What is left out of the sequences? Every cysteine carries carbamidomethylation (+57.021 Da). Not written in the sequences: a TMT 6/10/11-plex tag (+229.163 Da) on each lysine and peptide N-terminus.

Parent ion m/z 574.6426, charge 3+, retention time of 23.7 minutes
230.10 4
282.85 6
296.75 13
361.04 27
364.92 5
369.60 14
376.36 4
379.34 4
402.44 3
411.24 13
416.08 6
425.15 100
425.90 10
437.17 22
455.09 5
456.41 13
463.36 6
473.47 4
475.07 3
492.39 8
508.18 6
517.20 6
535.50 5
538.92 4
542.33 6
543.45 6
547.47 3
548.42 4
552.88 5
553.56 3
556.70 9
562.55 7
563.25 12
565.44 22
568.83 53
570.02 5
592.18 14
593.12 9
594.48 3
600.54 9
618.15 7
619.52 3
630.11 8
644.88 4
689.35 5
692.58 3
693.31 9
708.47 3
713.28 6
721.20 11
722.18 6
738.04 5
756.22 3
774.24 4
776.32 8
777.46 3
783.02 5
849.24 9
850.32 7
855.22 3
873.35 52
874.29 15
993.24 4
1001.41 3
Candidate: AGPHEQPSATTLQR (prob. 99%)
Mods: only the fixed ones
Precursor mass error: +0.0 ppm
Share of listed intensity explained: 59%
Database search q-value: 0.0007
Protein: Protein MTSS 2 (Mtss2, Q6P9S0)
Location: 344-357
Organism: Mus musculus
Order not shown by the fragments: A1-P3, L12-Q13
Identified fragments:
* 425.15 = b6++
* 568.83 = parent-H2O+++
* 873.35 = y8
* 361.04 = b5++
* 437.17 = b3-H2O or y8++
* 874.29 = y8 13C
* 592.18 = b4
* 296.75 = b4++
* 721.20 = b5
* 693.31 = a5
* 556.70 = y10-H2O++
* 849.24 = b6
* 776.32 = y7
* 618.15 = y5
* 722.18 = b5 13C
* 416.08 = y3
* 455.09 = b3
* 689.35 = y6
* 774.24 = b13++
* 777.46 = y7 13C
* 1001.41 = y9

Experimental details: Species listed for the study: Homo sapiens and Mus musculus. The sample: material: hippocampus; tmt channels: Ubqln2 knockout and wild type littermates mixed; method: TMT10-plex SPS-MS3, Orbitrap Fusion; fraction: 8. Protein cleavage by trypsin. Fragmentation technique: CID. Fragment tolerance: 0.5 m/z.